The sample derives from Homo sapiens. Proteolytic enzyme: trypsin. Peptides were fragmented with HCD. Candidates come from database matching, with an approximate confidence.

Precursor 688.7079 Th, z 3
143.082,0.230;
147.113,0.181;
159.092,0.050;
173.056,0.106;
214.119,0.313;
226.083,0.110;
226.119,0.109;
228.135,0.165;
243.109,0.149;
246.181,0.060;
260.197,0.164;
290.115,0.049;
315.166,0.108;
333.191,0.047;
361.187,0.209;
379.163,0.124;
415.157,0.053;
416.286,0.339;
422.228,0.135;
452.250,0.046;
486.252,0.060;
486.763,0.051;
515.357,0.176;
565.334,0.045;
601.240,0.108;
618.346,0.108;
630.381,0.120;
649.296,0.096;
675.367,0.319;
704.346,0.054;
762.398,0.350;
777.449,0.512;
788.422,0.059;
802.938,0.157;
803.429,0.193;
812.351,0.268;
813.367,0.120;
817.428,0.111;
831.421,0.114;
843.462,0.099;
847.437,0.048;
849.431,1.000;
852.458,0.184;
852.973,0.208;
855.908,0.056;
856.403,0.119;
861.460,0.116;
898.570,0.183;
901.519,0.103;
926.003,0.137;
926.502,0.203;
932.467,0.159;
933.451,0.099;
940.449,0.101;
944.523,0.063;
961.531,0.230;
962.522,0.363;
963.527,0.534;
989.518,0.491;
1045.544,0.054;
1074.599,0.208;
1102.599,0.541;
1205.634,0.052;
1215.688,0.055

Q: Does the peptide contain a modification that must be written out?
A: Yes. To be listed: carbamylation on the N-terminus.

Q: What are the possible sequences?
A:
1. (+43.01)-VAFVSRGTQLLSSGSDGLVK 99%

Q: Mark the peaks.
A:
y1 147.113
y2 246.181
y4 416.286
y6 618.346
y7 675.367
y8 762.398
y9 849.431
y10 962.522
y16++ 802.938
y18++ 926.003
y19++ 961.531
b1 143.082
b2 214.119
b3 361.187
b8 861.460
b9 989.518
b10 1102.599
b11 1215.688
y9-H2O 831.421
b8-H2O++ 422.228
b9-H2O++ 486.252
a3 333.191
int DG 173.056
y18++ M+1 926.502

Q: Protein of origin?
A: Transducin beta-like protein 3 (TBL3, Q12788), residues 569 to 588.

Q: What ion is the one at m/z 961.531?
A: Ion: y19++. m/z: 961.531. Corresponds to the last 19 residues (AFVSRGTQLLSSGSDGLVK), charge 2+.